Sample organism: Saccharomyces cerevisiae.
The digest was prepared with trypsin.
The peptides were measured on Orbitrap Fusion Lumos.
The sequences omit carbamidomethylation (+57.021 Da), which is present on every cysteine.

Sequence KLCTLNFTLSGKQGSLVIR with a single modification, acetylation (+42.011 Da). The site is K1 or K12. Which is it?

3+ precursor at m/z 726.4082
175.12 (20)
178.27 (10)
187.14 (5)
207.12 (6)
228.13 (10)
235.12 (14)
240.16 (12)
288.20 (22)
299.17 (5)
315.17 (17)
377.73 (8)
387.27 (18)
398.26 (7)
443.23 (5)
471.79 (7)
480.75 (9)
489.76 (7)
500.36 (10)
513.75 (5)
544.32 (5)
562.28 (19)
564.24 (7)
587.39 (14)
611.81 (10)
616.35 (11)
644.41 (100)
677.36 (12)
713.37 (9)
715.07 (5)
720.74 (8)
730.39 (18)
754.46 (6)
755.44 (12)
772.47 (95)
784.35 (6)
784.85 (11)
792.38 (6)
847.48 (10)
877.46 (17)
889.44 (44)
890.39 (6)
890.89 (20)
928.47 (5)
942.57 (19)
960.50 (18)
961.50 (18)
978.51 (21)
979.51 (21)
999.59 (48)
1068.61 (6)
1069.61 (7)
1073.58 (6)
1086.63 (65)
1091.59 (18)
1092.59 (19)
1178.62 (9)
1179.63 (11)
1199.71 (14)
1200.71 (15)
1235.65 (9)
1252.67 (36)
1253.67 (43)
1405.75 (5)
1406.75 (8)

Modification at K12 explains b8 at 978.51, y9 at 999.59 and y10 at 1086.63; modification at K1 does not. The peptide is KLCTLNFTLSGK(+42.01)QGSLVIR; the site is K12.

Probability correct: 90%
Ion assignments: 175.12 = y1, 228.13 = internal LN, 288.20 = y2, 299.17 = internal K(+42.01)Q, 315.17 = internal SGK(+42.01), 377.73 = y7-H2O++, 387.27 = y3, 443.23 = internal SGK(+42.01)Q, 471.79 = y8++, 480.75 = b8-H2O++, 489.76 = b8++, 500.36 = y4, 587.39 = y5, 616.35 = b5, 644.41 = y6, 713.37 = b6-NH3, 720.74 = parent-NH3+++, 730.39 = b6, 754.46 = y7-H2O, 755.44 = y7-NH3, 772.47 = y7, 877.46 = b7, 942.57 = y8, 960.50 = b8-H2O, 961.50 = b8-H2O isotope, 978.51 = b8, 979.51 = b8 isotope, 999.59 = y9, 1068.61 = y10-H2O, 1069.61 = y10-NH3, 1073.58 = b9-H2O, 1086.63 = y10, 1091.59 = b9, 1092.59 = b9 isotope, 1178.62 = b10, 1179.63 = b10 isotope, 1199.71 = y11, 1200.71 = y11 isotope, 1235.65 = b11, 1405.75 = b12, 1406.75 = b12 isotope